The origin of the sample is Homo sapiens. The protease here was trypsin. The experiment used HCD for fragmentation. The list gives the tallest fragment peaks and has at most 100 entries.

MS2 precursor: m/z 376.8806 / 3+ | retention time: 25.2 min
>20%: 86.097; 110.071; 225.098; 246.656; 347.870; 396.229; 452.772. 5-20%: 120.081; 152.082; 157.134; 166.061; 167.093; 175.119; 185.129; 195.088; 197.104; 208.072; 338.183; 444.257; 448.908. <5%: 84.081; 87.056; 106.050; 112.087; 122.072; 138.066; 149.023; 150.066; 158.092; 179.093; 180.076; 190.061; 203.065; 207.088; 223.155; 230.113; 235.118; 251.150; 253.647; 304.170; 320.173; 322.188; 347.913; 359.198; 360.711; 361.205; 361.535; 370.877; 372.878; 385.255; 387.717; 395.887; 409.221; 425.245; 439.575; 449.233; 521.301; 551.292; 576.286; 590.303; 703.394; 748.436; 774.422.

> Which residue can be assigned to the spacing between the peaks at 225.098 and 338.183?
The distance between the peaks is 113.085, which fits the residue mass of leucine or isoleucine (L/I), 113.084.

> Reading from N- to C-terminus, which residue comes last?
Arginine [R].

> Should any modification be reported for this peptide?
Yes. What should be reported: methylation on R7.

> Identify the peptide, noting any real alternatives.
* SHLALDR[Methyl]FR, probability 99%

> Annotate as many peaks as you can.
y1 +R 175.119
y2 +F 322.188
y3++ +R[Methyl] 246.656
y4++ +D 304.170
y5++ +L 360.711
y6++ +A 396.229
y7++ +L 452.772
y8++ +H 521.301
y8+++ 347.870
b2 +SH 225.098
b3 +L 338.183
b4 +A 409.221
y1-NH3 158.092
y4-NH3 590.303
y5-NH3 703.394
y6-NH3 774.422
y6-NH3++ 387.717
y7-NH3++ 444.257
b2-H2O 207.088
b3-H2O 320.173
a2 197.104
prec-H2O+++ 370.877
LA-CO internal 157.134
LA internal 185.129
HL-CO internal 223.155
HL internal 251.150
imm L/I 86.097
imm H 110.071
imm R-NH3 112.087
imm F 120.081